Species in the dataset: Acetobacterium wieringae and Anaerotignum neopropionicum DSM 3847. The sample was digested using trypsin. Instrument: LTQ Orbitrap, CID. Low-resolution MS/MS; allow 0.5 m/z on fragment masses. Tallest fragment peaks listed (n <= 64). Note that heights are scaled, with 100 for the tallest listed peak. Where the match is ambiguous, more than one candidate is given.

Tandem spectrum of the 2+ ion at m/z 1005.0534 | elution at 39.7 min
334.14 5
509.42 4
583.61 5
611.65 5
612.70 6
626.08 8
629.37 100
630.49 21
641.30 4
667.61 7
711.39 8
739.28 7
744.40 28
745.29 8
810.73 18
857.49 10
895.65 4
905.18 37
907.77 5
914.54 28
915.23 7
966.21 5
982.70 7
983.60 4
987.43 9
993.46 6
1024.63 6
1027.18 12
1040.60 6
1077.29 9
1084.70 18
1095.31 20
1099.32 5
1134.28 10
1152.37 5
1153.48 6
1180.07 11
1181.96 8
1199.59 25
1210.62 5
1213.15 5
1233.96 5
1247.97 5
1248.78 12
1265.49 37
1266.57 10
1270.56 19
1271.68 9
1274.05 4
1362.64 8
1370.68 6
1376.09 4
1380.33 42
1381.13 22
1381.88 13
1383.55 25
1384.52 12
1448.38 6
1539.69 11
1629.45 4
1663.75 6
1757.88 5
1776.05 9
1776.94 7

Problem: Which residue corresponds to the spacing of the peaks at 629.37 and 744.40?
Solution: The difference is 115.03, which corresponds to aspartate (D), residue mass 115.03.

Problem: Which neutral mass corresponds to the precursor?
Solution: 2008.092 Da, calculated as (m/z − 1.00728) × 2.

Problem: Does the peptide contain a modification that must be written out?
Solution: No.

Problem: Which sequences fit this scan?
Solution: ISPTAGVIADGLGIDPGQISK [high, 99%]

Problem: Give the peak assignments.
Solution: 629.37 is y6+ | 744.40 is y7+ | 857.49 is y8+ | 914.54 is y9+ | 1084.70 is y11+ | 1199.59 is y12+ | 1270.56 is y13+ | 1383.55 is y14+ | 1539.69 is y16+ | 905.18 is y19++ | 626.08 is b7+ | 739.28 is b8+ | 810.73 is b9+ | 982.70 is b11+ | 1265.49 is b14+ | 1776.05 is b19+ | 509.42 is b6-H2O+ | 1362.64 is b15-H2O+ | 1757.88 is b19-H2O+ | 711.39 is a8+ | 630.49 is y6+ isotope | 745.29 is y7+ isotope | 983.60 is b11+ isotope | 1266.57 is b14+ isotope | 1271.68 is y13+ isotope | 1384.52 is y14+ isotope | 1776.94 is b19+ isotope

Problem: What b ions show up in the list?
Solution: b7, b8, b9, b11, b14 and b19.

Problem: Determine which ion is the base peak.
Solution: The peak at m/z 629.37 is assigned to y6+, which represents the last 6 residues (PGQISK), charge 1+.